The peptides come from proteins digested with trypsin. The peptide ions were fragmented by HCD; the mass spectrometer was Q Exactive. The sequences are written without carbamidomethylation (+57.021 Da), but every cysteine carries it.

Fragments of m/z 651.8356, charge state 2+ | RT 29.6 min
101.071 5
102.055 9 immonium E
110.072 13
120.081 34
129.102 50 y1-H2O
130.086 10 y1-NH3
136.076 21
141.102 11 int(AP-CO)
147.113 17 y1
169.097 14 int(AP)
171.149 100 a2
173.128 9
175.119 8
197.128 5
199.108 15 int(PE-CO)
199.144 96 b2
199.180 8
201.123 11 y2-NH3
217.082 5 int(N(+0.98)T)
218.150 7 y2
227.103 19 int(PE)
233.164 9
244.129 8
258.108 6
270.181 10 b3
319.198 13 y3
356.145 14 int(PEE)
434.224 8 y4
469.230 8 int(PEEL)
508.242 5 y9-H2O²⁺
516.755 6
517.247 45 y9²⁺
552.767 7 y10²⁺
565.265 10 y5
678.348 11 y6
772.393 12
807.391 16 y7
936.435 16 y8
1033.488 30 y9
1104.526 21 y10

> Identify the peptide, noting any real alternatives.
VVAPEELMN(+0.98)TAK
Probability: 99%